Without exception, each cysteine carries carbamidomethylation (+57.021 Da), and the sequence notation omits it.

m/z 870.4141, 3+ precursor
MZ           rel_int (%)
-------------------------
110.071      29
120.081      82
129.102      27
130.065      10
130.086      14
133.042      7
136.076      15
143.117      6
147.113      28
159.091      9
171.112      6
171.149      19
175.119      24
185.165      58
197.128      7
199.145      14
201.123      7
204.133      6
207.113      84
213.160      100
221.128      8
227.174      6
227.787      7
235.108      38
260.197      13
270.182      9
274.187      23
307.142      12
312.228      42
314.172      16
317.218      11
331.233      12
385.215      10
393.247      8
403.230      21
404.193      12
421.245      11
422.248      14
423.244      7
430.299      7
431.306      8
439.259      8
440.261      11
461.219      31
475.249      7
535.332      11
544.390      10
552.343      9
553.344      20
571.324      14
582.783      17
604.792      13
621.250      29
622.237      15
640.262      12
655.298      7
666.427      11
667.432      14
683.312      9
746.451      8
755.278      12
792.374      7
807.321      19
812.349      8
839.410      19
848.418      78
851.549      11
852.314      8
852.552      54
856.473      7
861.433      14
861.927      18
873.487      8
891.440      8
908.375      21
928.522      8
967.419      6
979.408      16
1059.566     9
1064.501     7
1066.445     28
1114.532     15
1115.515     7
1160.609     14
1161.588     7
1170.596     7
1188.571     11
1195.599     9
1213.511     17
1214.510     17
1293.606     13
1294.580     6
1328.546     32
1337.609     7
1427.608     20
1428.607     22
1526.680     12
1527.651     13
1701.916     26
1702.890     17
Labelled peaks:
| m/z | ion |
|---|---|
| 147.113 | y1 +K |
| 260.197 | y2 +I |
| 331.233 | y3 +A |
| 873.487 | y7 |
| 1059.566 | y8 +W |
| 1160.609 | y9 +T |
| 1114.532 | y18++ |
| 235.108 | b2 +SF |
| 129.102 | y1-H2O |
| 130.086 | y1-NH3 |
| 1066.445 | b9-H2O |
| 207.113 | a2 |
| 110.071 | immonium H |
| 120.081 | immonium F |
| 159.091 | immonium W |
Proposed peptide: SFFTDDDKQDHLTWEWNLAIK, probable, 90%
Molecular formula: C120H169N29O37
Error: -1.1 ppm
Explained intensity: 23%
Bonds covered: 8 of 20
From protein: Rho GDP-dissociation inhibitor 2 (Arhgdib, Q61599)
Protein positions: 175-195
Protein's organism: Mus musculus
Observed mass: 2608.220 Da
Likely also present: LVVVDFSATWCGPCK (2+, m/z 869.92): b2 213.160, y2 307.142, b3 312.228, y3 404.193, y4 461.219, y5 621.250, y7 908.375, y8 979.408, y10 1213.511, y11 1328.546, y12 1427.608, y13 1526.680

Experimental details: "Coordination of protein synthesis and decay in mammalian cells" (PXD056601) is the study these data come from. The sample comes from Mus musculus. Protein digestion was performed with trypsin. Instrument used: Orbitrap Exploris 480. Fragmentation used: HCD.